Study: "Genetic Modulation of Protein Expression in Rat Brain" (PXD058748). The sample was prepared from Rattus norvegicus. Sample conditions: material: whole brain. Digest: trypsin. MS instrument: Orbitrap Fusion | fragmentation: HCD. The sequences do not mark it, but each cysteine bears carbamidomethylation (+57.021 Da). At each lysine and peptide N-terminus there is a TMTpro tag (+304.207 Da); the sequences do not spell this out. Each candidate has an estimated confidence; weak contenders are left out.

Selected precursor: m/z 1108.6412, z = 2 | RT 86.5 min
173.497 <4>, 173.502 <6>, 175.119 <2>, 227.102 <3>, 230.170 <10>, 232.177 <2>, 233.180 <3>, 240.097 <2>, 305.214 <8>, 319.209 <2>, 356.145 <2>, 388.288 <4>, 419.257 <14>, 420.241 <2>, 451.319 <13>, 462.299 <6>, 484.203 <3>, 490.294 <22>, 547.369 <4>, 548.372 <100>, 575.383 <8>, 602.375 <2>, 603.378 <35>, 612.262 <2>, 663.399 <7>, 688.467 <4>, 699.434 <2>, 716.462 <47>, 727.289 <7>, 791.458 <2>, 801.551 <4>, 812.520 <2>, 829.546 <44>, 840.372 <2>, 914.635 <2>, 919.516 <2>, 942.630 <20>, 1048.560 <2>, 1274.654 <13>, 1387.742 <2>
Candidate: NALLLLPEEQQDPK (near certain)
Molecular formula: C87[13C]14H168N20[15N]4O30 | Theoretical neutral mass: 2215.2709 Da | Share of listed intensity explained: 89% | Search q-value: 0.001 | From protein: CCR4-NOT transcription complex subunit 10 (Cnot10, Q5XIA4) | Location: 467-480 | Observed mass: 2215.268 Da | Order not shown by the fragments: P7-E8
Ion assignments: {"internal-PE": 227.102, "cleaved tag": 305.214, "internal-PEE": 356.145, "b1": 419.257, "y1": 451.319, "a2": 462.299, "internal-PEEQ": 484.203, "b2": 490.294, "y2": 548.372, "a3": 575.383, "b3": 603.378, "internal-PEEQQ": 612.262, "y3": 663.399, "a4": 688.467, "b4-NH3": 699.434, "b4": 716.462, "internal-PEEQQD": 727.289, "y4": 791.458, "a5": 801.551, "b5-NH3": 812.520, "b5": 829.546, "a6": 914.635, "y5": 919.516, "b6": 942.630, "y6": 1048.560, "y8": 1274.654, "y9": 1387.742}